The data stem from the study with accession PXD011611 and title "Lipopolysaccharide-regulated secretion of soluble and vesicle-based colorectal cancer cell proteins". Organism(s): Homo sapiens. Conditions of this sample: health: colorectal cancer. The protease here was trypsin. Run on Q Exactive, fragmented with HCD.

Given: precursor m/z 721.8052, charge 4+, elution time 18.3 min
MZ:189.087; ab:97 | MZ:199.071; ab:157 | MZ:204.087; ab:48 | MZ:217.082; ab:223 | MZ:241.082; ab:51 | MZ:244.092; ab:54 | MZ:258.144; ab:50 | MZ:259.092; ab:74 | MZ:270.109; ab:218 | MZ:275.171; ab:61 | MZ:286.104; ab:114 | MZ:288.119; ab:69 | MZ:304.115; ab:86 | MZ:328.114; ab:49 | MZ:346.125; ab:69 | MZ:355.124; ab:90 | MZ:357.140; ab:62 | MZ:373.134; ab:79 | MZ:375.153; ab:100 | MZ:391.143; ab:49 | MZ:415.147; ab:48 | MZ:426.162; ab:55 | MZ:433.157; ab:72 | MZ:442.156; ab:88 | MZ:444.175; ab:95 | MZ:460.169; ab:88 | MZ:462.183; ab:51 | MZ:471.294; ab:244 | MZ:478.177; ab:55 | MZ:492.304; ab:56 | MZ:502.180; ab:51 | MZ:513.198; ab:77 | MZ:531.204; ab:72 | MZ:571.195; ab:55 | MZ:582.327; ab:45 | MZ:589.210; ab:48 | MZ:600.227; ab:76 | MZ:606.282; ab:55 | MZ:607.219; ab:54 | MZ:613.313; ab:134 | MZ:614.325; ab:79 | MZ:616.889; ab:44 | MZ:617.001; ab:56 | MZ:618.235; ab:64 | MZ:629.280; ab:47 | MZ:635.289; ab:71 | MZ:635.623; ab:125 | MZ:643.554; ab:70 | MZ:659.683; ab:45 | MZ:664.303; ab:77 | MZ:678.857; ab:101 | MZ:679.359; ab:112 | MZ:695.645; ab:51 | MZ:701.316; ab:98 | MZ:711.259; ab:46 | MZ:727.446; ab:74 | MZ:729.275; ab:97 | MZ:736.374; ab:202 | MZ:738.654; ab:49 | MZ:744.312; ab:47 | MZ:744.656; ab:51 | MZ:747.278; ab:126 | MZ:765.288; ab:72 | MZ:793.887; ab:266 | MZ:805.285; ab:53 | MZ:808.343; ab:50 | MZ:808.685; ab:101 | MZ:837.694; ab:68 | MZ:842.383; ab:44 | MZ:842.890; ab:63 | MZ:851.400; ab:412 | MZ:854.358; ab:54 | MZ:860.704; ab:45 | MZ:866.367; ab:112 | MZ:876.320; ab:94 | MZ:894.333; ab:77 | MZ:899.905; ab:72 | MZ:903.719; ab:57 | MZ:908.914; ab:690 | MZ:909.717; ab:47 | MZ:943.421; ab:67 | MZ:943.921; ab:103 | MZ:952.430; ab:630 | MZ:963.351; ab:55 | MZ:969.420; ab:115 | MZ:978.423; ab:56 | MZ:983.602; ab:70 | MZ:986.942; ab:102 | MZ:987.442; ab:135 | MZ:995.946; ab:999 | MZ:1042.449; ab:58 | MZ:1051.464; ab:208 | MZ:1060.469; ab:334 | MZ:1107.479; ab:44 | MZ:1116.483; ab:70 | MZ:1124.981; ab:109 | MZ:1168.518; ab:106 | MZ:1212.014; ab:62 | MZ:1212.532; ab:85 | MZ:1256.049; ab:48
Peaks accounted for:
y17^2: 995.946
y15^2: 908.914
y16^2: 952.430
y14^2: 851.400
y18^2: 1060.469
y13^2: 793.887
y4: 471.294
int SE: 217.082
b3-H2O: 270.109
y18-H2O^2: 1051.464
y12^2: 736.374
int SE-H2O: 199.071
y17-NH3^2: 987.442
b8-H2O: 747.278
y16^3 iso1: 635.623
int SES-H2O: 286.104
y23^3: 866.367
y11^2 iso1: 679.359
y19^2: 1124.981
y16-NH3^2: 943.921
y17-H2O^2: 986.942
y11^2: 678.857
b4: 375.153
int SE-CO: 189.087
b5-H2O: 444.175
b9-H2O: 876.320
int EDQ-H2O: 355.124
int SES: 304.115
int EDQ: 373.134
b9: 894.333
y17^3: 664.303
y6: 727.446
int EE: 259.092
b8: 765.288
int SSEE: 433.157
y15-H2O^2: 899.905
b6-H2O: 531.204
y16^3: 635.289
y19-NH3^2: 1116.483
y8: 983.602
b3: 288.119
int SEE: 346.125
y16-H2O^2: 943.421
b7-H2O: 618.235
y14-NH3^2: 842.890
y21^2: 1212.014
b4-H2O: 357.140
y2: 275.171
y8^2: 492.304
y15^3: 606.282
b10-H2O: 963.351
int DQ: 244.092
int EE-H2O: 241.082
b5: 462.183
int EEDQ: 502.180
y2-NH3: 258.144
y21^3: 808.343
int SESS: 391.143
int SEE-H2O: 328.114
y5-NH3: 582.327
Sequence: ASESSSSEESSDDDDEEDQKKQPVQK, secure
Elemental formula: C112H178N32O57
Monoisotopic mass: 2883.2014 Da
Error: -3.3 ppm
Source protein: Nucleolar and coiled-body phosphoprotein 1 (NOLC1, Q14978)
Position in protein: 123-148
Order taken from the database: A1-E3, E16-D18, Q19-K20, K21-Q22, P23-V24, Q25-K26